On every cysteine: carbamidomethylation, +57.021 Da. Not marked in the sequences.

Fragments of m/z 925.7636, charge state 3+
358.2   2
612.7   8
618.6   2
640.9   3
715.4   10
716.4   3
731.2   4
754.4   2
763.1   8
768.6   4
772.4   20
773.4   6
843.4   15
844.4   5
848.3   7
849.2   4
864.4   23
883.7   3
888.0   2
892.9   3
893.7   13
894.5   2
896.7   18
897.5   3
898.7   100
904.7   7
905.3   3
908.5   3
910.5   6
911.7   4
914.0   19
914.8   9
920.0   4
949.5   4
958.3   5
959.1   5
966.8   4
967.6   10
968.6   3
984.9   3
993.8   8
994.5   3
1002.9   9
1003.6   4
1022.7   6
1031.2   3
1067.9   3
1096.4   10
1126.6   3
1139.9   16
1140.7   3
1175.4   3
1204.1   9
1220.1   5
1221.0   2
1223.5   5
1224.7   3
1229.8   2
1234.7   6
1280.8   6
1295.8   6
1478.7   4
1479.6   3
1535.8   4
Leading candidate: QGPSGASGERGPP(ox)GP(ox)MGPP(ox)GLAGPP(ox)GESGR (0.15); alternatively QGPSGASGERGPP(ox)GPM(ox)GPP(ox)GLAGPP(ox)GESGR (0.15); alternatively QGPSGASGERGPP(ox)GP(ox)MGPP(ox)GLAGP(ox)PGESGR (0.05); alternatively QGPSGASGERGP(ox)PGP(ox)MGPP(ox)GLAGPP(ox)GESGR (0.05)
Measured neutral mass: 2774.269 Da
Peak assignments, taking the likeliest candidate: 612.7 y13++ | 640.9 y14++ | 715.4 y7+ | 716.4 y7+ isotope | 763.1 y16++ | 772.4 y8+ | 773.4 y8+ isotope | 843.4 y9+ | 844.4 y9+ isotope | 864.4 y28+++ | 896.7 y19++ | 1002.9 y21++ or b22++ | 1031.2 b23++ | 1096.4 y23++ | 1126.6 y12+ | 1139.9 y24++ | 1280.8 y14+ | 1295.8 y28++

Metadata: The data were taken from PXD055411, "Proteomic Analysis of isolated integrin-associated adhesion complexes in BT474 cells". The biological material was derived from Homo sapiens. The peptides were measured on LTQ FT. Low-resolution MS/MS; allow 0.5 m/z on fragment masses.